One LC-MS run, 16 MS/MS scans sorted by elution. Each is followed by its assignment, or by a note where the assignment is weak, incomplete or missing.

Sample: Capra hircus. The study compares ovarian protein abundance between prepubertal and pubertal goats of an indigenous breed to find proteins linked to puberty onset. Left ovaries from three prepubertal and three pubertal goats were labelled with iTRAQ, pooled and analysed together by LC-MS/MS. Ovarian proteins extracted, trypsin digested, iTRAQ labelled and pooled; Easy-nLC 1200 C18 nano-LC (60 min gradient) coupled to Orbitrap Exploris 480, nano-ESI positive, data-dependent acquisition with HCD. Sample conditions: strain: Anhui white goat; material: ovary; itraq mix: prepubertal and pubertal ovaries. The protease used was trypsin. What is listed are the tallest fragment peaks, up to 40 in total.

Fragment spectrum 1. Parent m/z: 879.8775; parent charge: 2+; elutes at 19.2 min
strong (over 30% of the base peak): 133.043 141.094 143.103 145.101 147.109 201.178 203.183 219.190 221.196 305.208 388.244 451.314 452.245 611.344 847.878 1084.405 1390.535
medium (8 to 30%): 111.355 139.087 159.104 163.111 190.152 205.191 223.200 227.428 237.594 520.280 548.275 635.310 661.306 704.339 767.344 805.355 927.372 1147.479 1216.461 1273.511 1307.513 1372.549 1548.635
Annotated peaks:
y1	451.314
y2	611.344
y6	1147.479
y7	1307.513
b1	452.245
b2-CH4SO	548.275
b3-CH4SO	635.310
b6-CH4SO	1084.405
parent-CH4SO(2+)	847.878
immonium C(cam)	133.043
cleaved tag	305.208
Candidate sequences: {"[+304.2054]-M[+15.9949]C[+57.0215]SC[+57.0215]C[+57.0215]EC[+57.0215]K[+304.2054]": "probable"}
Molecular formula: C53[13C]14H115N19[15N]2O23S5
Backbone bonds with an ion: 4 of 7
Protein: Collagen alpha-1(VI) chain (COL6A2, A0A8C2QVZ1)
Protein positions: 603-610
Measured neutral mass: 1757.740 Da

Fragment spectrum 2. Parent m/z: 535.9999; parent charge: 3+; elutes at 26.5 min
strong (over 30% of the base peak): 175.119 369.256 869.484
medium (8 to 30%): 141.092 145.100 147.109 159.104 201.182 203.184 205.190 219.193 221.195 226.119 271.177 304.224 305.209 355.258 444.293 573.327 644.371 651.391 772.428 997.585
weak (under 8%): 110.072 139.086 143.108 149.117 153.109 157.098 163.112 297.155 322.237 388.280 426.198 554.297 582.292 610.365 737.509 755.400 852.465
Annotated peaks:
y1	175.119
y4	444.293
y5	573.327
y6	644.371
y7	772.428
y8	869.484
b1	737.509
b1(2+)	369.256
b6(2+)	610.365
y2-NH3	271.177
y7-NH3	755.400
y8-NH3	852.465
b7-NH3(2+)	651.391
internal-GV	157.098
internal-PQ	226.119
internal-PQA	297.155
internal-PQAE	426.198
cleaved tag	305.209
Candidate sequences: {"[+304.2054]-K[+304.2054]PQAEGVIR": "favoured", "[+304.2054]-K[+304.2054]PQAEGVLR": "outside chance"}
The sequence fits with Ile and with Leu.
Measured neutral mass: 1604.978 Da

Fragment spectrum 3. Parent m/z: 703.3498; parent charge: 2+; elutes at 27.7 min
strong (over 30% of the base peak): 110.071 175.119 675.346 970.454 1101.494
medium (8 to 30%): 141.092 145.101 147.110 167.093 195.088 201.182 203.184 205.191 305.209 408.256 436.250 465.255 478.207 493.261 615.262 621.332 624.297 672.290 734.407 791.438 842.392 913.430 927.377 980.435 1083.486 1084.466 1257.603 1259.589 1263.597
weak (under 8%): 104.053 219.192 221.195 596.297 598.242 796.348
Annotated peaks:
y1	175.119
y4	478.207
y5	615.262
y6	672.290
y8	842.392
y9	913.430
y10	970.454
b1	436.250
b4	621.332
b5	734.407
b6	791.438
b8(2+)	493.261
y5-NH3	598.242
a1	408.256
internal-GH-CO	167.093
internal-GH	195.088
immonium M	104.053
immonium H	110.071
Candidate sequences: {"[+304.2054]-MGAGLGHGMDR": "secure"}
Molecular formula: C50[13C]7H96N19[15N]O17S2
Backbone bonds with an ion: 9 of 10
Measured neutral mass: 1404.685 Da

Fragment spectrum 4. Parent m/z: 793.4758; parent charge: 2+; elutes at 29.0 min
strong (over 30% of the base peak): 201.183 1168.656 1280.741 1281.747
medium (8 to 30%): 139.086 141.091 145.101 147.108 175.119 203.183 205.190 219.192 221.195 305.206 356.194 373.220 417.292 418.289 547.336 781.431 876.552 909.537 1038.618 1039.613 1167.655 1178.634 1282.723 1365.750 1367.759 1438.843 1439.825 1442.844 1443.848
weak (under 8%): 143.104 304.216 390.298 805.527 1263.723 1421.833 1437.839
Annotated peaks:
y1	175.119
y3	373.220
y4	805.527
y5	876.552
y6	1039.613
y7	1168.656
b1	418.289
b2	547.336
b4	781.431
y3-NH3	356.194
a1	390.298
Candidate sequences: {"[+304.2054]-IEYAK[+304.2054]PTR": "secure"}
Molecular formula: C58[13C]14H120N18[15N]2O19
Backbone bonds with an ion: 6 of 7
Measured neutral mass: 1584.937 Da

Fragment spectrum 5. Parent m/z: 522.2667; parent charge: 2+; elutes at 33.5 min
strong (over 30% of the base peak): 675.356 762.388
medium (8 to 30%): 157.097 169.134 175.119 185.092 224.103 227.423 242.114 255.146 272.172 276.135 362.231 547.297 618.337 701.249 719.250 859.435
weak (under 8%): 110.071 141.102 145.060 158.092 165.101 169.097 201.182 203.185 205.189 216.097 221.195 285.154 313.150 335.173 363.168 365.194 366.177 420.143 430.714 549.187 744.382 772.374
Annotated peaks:
y1	175.119
y2	272.172
y4	547.297
y5	618.337
y6	675.356
y7	762.388
y8	859.435
b2	185.092
y1-NH3	158.092
y2-NH3	255.146
y7-H2O	744.382
a2	157.097
internal-AP-CO	141.102
internal-SG	145.060
internal-AP	169.097
internal-SGA	216.097
internal-PSG-H2O	224.103
internal-PSG	242.114
internal-FQ	276.135
internal-APSG	313.150
internal-SGAF	363.168
Candidate sequences: {"[+42.0106]-AAPSGAFQPR": "secure"}
Molecular formula: C46H70N14O14
Backbone bonds with an ion: 7 of 9
Protein: 18S rRNA (pseudouridine(1248)-N1)-methyltransferase (EMG1, A0A452DP97)
Protein positions: 2-11
Measured neutral mass: 1042.519 Da

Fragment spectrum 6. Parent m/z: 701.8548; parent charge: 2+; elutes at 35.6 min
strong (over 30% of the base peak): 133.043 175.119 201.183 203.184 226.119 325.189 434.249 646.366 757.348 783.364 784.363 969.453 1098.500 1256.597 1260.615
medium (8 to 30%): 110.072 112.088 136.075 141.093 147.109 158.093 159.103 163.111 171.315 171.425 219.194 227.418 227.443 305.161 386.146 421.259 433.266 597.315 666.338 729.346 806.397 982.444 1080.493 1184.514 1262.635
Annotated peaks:
y1	175.119
y3	421.259
y5	646.366
y6	806.397
y7	969.453
b1	434.249
b2	597.315
b3	757.348
b5	982.444
y1-NH3	158.093
y2-NH3	305.161
a3	729.346
internal-C[+57.0215]PQ	386.146
immonium R-NH3	112.088
immonium C(cam)	133.043
immonium Y	136.075
Candidate sequences: {"[+304.2054]-EYC[+57.0215]PQVFR": "secure"}
Molecular formula: C56[13C]7H95N16[15N]O17S
Backbone bonds with an ion: 5 of 7
Measured neutral mass: 1401.695 Da

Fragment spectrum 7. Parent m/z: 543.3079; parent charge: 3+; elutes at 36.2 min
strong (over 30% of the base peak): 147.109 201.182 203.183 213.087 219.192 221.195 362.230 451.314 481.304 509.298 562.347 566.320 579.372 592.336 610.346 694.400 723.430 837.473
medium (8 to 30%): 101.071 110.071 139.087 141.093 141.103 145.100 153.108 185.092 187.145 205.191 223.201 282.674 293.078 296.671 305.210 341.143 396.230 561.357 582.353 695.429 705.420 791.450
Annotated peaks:
y1	451.314
y2	579.372
y3	694.400
y4	791.450
y4(2+)	396.230
b1	362.230
b2	509.298
b3	610.346
b4	723.430
b5	837.473
y2-NH3	562.347
b3-H2O	592.336
b4-H2O	705.420
a2	481.304
a3	582.353
internal-PD-CO	185.092
internal-PD	213.087
internal-PDQ	341.143
immonium Q	101.071
cleaved tag	305.210
Candidate sequences: {"[+304.2054]-GFTLNPDQK[+304.2054]": "probable"}
Molecular formula: C59[13C]14H118N18[15N]2O21
Backbone bonds with an ion: 8 of 8
Protein: Matrilin-2 (MATN2, A0A8C2P6P1)
Protein positions: 392-400
Measured neutral mass: 1626.902 Da

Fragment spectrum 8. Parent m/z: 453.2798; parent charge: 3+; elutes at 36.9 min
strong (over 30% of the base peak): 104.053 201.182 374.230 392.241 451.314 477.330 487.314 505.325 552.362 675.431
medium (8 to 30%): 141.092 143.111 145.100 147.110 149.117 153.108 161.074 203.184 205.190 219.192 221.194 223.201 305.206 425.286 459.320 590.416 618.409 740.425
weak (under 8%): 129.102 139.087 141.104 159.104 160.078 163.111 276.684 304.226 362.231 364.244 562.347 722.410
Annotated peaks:
y1	451.314
y2	552.362
y2(2+)	276.684
y4	740.425
b1	392.241
b2	505.325
b3	618.409
b4	675.431
y4-H2O	722.410
b2-H2O	487.314
a1	364.244
a2	477.330
a3	590.416
immonium M	104.053
Candidate sequences: {"[+304.2054]-SLIGMTK[+304.2054]": "secure"}
Molecular formula: C46[13C]14H108N14[15N]2O16S
Backbone bonds with an ion: 6 of 6
Measured neutral mass: 1356.818 Da

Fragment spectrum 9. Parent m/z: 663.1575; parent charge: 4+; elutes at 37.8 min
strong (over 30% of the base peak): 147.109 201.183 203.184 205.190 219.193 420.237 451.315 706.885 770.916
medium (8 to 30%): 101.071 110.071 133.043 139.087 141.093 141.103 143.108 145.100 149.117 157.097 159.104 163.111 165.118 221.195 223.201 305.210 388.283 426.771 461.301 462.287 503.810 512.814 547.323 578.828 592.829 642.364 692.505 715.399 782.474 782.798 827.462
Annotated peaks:
y1	451.315
b1	420.237
b2(2+)	426.771
b3(2+)	462.287
b4(2+)	512.814
b5(2+)	592.829
b6(2+)	642.364
b7(2+)	706.885
b8(2+)	770.916
b9(2+)	827.462
b4-H2O(2+)	503.810
immonium Q	101.071
immonium C(cam)	133.043
cleaved tag	305.210
Candidate sequences: {"[+304.2054]-DK[+304.2054]ATC[+57.0215]VEQILK[+304.2054]K[+304.2054]": "secure"}
Molecular formula: C89[13C]28H205N29[15N]4O32S
Backbone bonds with an ion: 10 of 11
Measured neutral mass: 2648.601 Da

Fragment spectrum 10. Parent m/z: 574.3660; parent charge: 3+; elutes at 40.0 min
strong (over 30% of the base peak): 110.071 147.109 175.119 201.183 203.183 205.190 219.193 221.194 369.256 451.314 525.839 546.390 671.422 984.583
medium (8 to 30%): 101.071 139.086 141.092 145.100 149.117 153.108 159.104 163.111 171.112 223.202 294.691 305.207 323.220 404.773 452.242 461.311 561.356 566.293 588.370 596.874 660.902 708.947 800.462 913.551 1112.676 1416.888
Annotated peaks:
y1	175.119
y6	671.422
y7	800.462
y8	913.551
y9	984.583
b1(2+)	369.256
b2(2+)	404.773
b3(2+)	461.311
b4(2+)	525.839
b5(2+)	561.356
b6(2+)	596.874
b7(2+)	660.902
b6-NH3(2+)	588.370
b8-NH3	1416.888
b8-NH3(2+)	708.947
immonium Q	101.071
Candidate sequences: {"[+304.2054]-K[+304.2054]ALEAAQLIR": "secure"}
Molecular formula: C63[13C]14H137N21[15N]2O20
Backbone bonds with an ion: 8 of 9
Measured neutral mass: 1720.076 Da

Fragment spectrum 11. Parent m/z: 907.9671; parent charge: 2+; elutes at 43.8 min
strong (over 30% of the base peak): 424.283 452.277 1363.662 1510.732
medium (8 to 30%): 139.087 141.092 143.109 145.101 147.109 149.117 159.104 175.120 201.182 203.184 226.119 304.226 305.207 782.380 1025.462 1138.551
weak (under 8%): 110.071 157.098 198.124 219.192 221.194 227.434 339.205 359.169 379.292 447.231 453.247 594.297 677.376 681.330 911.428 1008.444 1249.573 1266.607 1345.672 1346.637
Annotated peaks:
y1	175.120
y4	447.231
y5	594.297
y6	681.330
y7	782.380
y8	911.428
y9	1025.462
y10	1138.551
y11	1266.607
y12	1363.662
b1	452.277
y3-NH3	359.169
y9-NH3	1008.444
y11-NH3	1249.573
y12-NH3	1346.637
a1	424.283
internal-PQ-CO	198.124
internal-PQ	226.119
internal-PQL	339.205
internal-PQLN	453.247
Candidate sequences: {"[+304.2054]-FPQLNETSFANSR": "secure"}
Molecular formula: C73[13C]7H123N22[15N]O25
Backbone bonds with an ion: 10 of 12
Measured neutral mass: 1813.920 Da

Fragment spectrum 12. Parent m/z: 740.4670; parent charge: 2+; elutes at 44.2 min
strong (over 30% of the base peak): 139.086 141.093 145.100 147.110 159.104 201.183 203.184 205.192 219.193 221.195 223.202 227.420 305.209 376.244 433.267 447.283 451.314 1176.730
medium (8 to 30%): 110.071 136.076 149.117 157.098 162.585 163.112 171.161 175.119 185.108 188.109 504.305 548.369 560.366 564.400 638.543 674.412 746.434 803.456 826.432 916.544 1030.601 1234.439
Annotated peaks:
y1	451.314
y2	564.400
b1	376.244
b2	447.283
b3	560.366
b4	674.412
b5	803.456
b6	916.544
cleaved tag	305.209
Candidate sequences: {"[+304.2054]-AALNELLK[+304.2054]": "secure"}
Molecular formula: C53[13C]14H118N16[15N]2O18
Backbone bonds with an ion: 7 of 7
Measured neutral mass: 1478.919 Da

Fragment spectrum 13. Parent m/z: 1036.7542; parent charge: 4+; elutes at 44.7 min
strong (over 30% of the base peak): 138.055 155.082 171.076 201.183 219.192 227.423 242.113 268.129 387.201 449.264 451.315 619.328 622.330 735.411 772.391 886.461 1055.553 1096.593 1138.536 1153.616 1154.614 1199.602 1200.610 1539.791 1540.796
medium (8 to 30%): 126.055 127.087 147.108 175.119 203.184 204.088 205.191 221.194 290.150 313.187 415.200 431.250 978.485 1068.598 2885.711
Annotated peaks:
y1	451.315
b3	622.330
b4	735.411
b8	1138.536
Candidate sequences: {"[+304.2054]-STELC[+57.0215]AGDLAGGTDSC[+57.0215]QGDSGGPLVC[+57.0215]FEK[+304.2054]DK[+304.2054]": "uncertain"}
Measured neutral mass: 4142.988 Da

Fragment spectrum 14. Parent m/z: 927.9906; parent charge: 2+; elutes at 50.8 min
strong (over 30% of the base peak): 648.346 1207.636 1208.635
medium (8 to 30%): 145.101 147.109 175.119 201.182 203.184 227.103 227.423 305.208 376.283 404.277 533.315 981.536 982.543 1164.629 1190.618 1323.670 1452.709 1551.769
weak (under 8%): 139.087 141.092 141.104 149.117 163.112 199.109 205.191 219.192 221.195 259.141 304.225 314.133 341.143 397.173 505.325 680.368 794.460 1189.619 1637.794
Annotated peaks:
y1	175.119
y6	680.368
y9	981.536
y11	1207.636
b1	404.277
b2	533.315
b3	648.346
y2-NH3	259.141
y11-H2O	1189.619
y11-NH3	1190.618
a1	376.283
a2	505.325
internal-PES	314.133
Candidate sequences: {"[+304.2054]-VEDPESTLFGSITR": "probable"}
Molecular formula: C74[13C]7H131N20[15N]O28
Backbone bonds with an ion: 6 of 13
Measured neutral mass: 1853.967 Da

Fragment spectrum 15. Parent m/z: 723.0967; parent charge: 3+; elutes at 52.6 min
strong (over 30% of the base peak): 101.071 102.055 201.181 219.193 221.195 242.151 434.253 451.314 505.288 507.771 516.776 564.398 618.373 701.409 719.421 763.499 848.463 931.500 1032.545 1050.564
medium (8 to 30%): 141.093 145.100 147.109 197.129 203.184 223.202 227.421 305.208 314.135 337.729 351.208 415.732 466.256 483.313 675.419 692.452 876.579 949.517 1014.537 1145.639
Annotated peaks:
y1	451.314
y2	564.398
y3	692.452
y4	763.499
y5	876.579
b1	434.253
b2	505.288
b3	618.373
b4	719.421
b5	848.463
b6	949.517
b7	1050.564
b4-H2O	701.409
b6-H2O	931.500
b7-H2O	1032.545
b8-H2O	1145.639
internal-LQ	242.151
immonium Q	101.071
immonium E	102.055
Candidate sequences: {"[+304.2054]-EALTETTLQLAQLK[+304.2054]": "secure"}
Molecular formula: C82[13C]14H167N23[15N]2O30
Backbone bonds with an ion: 12 of 13
Measured neutral mass: 2166.268 Da

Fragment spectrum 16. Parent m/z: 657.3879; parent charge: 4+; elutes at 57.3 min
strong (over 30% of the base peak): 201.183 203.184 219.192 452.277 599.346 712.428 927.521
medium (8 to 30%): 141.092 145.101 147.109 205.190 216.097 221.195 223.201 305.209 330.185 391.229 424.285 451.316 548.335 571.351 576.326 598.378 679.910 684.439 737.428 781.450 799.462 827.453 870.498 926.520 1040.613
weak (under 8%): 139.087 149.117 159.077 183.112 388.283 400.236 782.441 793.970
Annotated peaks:
y1	451.316
y2	598.378
y4	827.453
y5	926.520
y6(2+)	679.910
y7(2+)	737.428
y8(2+)	793.970
b1	452.277
b2	599.346
b3	712.428
b4	799.462
b5	870.498
b6	927.521
b7	1040.613
b4-H2O	781.450
a1	424.285
a2	571.351
a3	684.439
internal-SA	159.077
internal-SAG	216.097
internal-DK[+304.2054]	548.335
cleaved tag	305.209
Candidate sequences: {"[+304.2054]-FFLSAGLIDK[+304.2054]VDNFK[+304.2054]": "secure"}
Molecular formula: C103[13C]21H196N27[15N]3O31
Backbone bonds with an ion: 13 of 14
Protein: Transmembrane protein 43 (TMEM43, A0A8C2S8J4)
Protein positions: 239-253
Measured neutral mass: 2625.522 Da